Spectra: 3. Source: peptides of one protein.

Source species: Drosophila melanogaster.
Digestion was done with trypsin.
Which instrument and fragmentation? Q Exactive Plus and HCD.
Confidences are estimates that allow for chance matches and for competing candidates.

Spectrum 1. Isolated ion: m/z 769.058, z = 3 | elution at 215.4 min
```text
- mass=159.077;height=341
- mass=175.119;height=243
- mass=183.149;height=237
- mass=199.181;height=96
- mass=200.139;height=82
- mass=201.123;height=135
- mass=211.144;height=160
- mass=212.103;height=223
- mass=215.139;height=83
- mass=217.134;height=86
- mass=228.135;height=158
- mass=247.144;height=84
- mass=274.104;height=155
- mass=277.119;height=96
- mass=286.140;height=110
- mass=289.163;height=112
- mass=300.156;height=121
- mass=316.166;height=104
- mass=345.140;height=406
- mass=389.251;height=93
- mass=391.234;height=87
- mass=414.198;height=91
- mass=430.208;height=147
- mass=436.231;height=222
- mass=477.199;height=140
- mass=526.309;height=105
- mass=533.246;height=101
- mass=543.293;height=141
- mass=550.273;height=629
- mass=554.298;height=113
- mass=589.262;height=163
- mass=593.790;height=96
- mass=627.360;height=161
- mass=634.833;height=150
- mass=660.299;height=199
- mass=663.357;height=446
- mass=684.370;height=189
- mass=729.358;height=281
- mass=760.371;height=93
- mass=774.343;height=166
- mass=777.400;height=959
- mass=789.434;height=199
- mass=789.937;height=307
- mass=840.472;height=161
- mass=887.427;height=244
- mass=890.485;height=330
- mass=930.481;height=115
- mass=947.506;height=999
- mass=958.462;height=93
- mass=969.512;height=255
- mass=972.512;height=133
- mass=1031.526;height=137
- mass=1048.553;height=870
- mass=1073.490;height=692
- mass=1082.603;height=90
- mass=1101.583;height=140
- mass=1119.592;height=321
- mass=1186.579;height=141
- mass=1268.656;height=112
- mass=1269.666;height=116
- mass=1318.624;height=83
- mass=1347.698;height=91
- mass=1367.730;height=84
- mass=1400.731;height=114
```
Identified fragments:
ion	m/z
y1	175.119
y2	289.163
y3	436.231
y4	550.273
y5	663.357
y6	777.400
y7	890.485
y8	947.506
y9	1048.553
y10	1119.592
y12	1347.698
b2	159.077
b4	345.140
b6	589.262
b7	660.299
b8	774.343
b9	887.427
b10	958.462
b11	1073.490
b12	1186.579
y4-NH3	533.246
y6-NH3	760.371
y8-NH3	930.481
y9-NH3	1031.526
y10-H2O	1101.583
y13-H2O	1400.731
b3-H2O	212.103
int(NI-CO)	200.139
int(NI)	228.135
int(SAD)	274.104
int(IAD)	300.156
int(PFA)	316.166
int(NIAD)	414.198
int(PFAN)	430.208
int(PFANI)	543.293
Top hit: ASADPFANIADLATGLNLNFNR [99%]

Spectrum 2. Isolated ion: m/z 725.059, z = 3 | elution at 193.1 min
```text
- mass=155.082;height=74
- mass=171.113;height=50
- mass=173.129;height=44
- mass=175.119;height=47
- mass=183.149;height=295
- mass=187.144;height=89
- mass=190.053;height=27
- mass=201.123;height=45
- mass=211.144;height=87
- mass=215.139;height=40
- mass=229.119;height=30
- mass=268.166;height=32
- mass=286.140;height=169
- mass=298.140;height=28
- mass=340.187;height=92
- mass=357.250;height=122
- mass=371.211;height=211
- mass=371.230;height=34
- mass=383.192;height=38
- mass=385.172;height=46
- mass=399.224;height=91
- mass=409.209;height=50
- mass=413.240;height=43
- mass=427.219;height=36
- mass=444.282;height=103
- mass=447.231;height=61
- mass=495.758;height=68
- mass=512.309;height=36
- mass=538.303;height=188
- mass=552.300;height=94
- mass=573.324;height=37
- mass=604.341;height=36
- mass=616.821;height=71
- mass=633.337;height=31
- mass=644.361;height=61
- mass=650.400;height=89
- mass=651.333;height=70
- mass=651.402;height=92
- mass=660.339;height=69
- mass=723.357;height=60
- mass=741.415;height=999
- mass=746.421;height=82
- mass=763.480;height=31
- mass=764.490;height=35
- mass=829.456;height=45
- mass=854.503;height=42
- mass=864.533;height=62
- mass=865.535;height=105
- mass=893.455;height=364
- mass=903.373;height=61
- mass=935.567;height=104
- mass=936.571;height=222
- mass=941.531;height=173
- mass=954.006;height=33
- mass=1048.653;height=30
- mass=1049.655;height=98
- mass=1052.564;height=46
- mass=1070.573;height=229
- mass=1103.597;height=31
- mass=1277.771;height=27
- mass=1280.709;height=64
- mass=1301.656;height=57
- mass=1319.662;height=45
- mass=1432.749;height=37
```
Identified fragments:
ion	m/z
y3	357.250
y4	444.282
y5	573.324
y6	644.361
y7	741.415
y7^2	371.211
y8	854.503
y9	941.531
y10	1070.573
y12	1280.709
b2	155.082
b3	268.166
b4	383.192
b6	633.337
b7	746.421
b8	893.455
b8^2	447.231
b9^2	495.758
b10	1103.597
b10^2	552.300
b11^2	616.821
b12	1319.662
b12^2	660.339
b13	1432.749
y10-H2O	1052.564
b8-CH4SO	829.456
b12-H2O	1301.656
b12-H2O^2	651.333
int(SL-CO)	173.129
int(PL-CO)	183.149
int(SL)	201.123
int(PL)	211.144
int(LD)	229.119
int(PAE)	298.140
int(PIE)	340.187
int(PAES)	385.172
int(PIES)	427.219
Top hit: GPLDLHIM[+15.9949]PIESLPAESPLK [99%]

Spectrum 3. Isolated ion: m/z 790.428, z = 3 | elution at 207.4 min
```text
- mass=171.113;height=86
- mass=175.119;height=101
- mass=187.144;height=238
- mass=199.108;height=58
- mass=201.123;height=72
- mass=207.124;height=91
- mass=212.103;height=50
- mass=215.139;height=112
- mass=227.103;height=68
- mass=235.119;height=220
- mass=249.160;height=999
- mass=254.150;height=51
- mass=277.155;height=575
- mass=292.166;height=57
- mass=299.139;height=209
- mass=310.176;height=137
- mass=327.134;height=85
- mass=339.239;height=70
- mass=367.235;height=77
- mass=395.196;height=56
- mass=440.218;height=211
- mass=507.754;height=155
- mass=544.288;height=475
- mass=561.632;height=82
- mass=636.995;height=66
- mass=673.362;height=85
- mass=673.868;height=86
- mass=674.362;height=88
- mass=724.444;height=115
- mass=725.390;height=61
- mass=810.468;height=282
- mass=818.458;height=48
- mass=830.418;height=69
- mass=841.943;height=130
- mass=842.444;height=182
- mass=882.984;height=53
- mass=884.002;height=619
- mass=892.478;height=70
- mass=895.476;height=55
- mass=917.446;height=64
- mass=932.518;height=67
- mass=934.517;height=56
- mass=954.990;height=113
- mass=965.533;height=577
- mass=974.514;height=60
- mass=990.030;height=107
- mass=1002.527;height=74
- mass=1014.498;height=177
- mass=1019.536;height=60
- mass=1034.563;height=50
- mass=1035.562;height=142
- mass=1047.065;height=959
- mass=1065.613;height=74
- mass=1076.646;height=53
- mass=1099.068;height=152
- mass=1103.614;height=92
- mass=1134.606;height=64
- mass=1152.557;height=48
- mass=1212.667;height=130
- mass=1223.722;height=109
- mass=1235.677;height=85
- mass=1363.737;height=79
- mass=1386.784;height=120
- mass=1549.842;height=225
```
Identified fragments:
ion	m/z
y2	310.176
y4	544.288
y9	1065.613
y12^2	724.444
y14^2	810.468
y15^2	884.002
y16^2	965.533
y17^2	1047.065
y18^2	1103.614
b2	277.155
b3	440.218
y2-H2O	292.166
a2	249.160
int(PT-CO)	171.113
int(PT)	199.108
int(PH-CO)	207.124
int(PH)	235.119
int(YY-CO)	299.139
int(YY)	327.134
Top hit: YLYYFGDILRPTPLLPHYK [99%]

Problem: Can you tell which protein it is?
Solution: Cyclin-G-associated kinase (aux, Q9VMY8).

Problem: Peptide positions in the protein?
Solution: GPLDLHIMPIESLPAESPLK (332-351), YLYYFGDILRPTPLLPHYK (566-584), ASADPFANIADLATGLNLNFNR (917-938).

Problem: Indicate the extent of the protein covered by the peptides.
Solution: 61 of its 1165 residues (5%).